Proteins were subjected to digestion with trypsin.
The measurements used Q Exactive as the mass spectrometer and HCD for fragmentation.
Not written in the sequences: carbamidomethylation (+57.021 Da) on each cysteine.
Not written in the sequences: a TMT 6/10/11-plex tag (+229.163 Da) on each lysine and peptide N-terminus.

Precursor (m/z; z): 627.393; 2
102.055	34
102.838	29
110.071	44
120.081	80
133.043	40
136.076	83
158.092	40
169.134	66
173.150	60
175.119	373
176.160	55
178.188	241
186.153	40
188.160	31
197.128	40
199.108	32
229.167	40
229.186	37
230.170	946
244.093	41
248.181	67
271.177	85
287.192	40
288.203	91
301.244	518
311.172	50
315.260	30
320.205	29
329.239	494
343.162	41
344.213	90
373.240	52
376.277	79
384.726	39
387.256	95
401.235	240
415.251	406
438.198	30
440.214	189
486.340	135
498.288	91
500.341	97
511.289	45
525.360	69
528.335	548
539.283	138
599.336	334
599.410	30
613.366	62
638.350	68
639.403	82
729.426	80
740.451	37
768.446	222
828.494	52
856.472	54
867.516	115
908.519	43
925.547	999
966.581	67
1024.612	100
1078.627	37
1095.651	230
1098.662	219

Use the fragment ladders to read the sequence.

Neutral precursor mass: 1252.771 Da, from m/z 627.393 at charge 2+.

y series | from C-terminus | start H2O + H+ (19.018):
y1 175.119: +156.101 = R
y2 288.203: +113.084 = L/I
y4 486.340: +198.137 = perhaps V + V
y6 729.426: +243.086 = possibly D + Q, or E + N, or G + W (order not shown)
y7 828.494: +99.068 = V
y8 925.547: +97.053 = P
Subtracting the last y ion from MH+: 328.23 = V with the terminal +229.16

Start at 1.007 (a proton) and follow the b series from the N-terminus:
b1 329.239: +328.232 = V with the terminal +229.16
b3 525.360: +196.121 = possibly P + V (order not shown)
b4 639.403: +114.043 = N
b5 768.446: +129.043 = E
b6 867.516: +99.070 = V
b7 966.581: +99.065 = V
Delta (MH+ - H2O - last b): 269.19 = possibly L/I + R (order not shown)

Sequence matched: VPVNEVVIR (theoretical mass 1252.771 Da). The steps do not tell L from I, so the letters chosen there are not shown by the ladders.

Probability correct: 99%
Peak labels:
102.055: imm(E)
158.092: y1-NH3+
175.119: y1+
230.170: tag ion
271.177: y2-NH3+
288.203: y2+
301.244: a1+
311.172: int(PVN)
329.239: b1+
343.162: int(VNE)
440.214: int(PVNE)
486.340: y4+
525.360: b3+
539.283: int(PVNEV)
638.350: int(PVNEVV)
639.403: b4+
729.426: y6+
740.451: a5+
768.446: b5+
828.494: y7+
867.516: b6+
908.519: y8-NH3+
925.547: y8+
966.581: b7+